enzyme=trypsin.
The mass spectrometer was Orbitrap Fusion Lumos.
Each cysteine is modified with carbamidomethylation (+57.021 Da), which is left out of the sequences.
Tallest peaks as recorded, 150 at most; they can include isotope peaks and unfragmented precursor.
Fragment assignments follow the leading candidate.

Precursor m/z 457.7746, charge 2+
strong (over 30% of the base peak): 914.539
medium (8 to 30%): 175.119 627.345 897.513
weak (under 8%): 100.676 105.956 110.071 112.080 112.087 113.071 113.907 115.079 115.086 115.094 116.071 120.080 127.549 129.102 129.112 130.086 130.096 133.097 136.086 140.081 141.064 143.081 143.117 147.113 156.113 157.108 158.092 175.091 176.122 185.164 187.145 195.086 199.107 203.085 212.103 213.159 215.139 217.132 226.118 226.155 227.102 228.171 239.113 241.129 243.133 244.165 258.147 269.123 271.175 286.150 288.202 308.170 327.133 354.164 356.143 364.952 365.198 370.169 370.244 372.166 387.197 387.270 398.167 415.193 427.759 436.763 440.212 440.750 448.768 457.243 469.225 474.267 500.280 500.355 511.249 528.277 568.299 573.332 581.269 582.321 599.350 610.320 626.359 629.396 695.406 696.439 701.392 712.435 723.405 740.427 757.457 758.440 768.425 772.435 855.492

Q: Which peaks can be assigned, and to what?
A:
175.119 → y1 +R
288.202 → y2 +L
387.270 → y3 +V
500.355 → y4 +L
629.396 → y5 +E
758.440 → y6 +E
286.150 → b2 +RE
415.193 → b3 +E
528.277 → b4 +L
627.345 → b5 +V
740.427 → b6 +L
157.108 → y1-H2O
158.092 → y1-NH3
271.175 → y2-NH3
370.244 → y3-NH3
269.123 → b2-NH3
398.167 → b3-NH3
511.249 → b4-NH3
610.320 → b5-NH3
723.405 → b6-NH3
129.112 → a1
387.197 → a3
500.280 → a4
599.350 → a5
712.435 → a6
448.768 → precursor-H2O++
914.539 → precursor
112.087 → immonium R-NH3
176.122 → y1 isotope

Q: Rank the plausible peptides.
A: REELVLR
Estimated probability: 0.99

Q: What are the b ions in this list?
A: b2, b3, b4, b5 and b6.

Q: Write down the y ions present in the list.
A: y1, y2, y3, y4, y5 and y6.

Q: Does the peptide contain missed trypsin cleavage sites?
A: 1, on the C-terminal side of R1.

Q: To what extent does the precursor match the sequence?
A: Expected m/z 457.7745; deviation +0.1 ppm.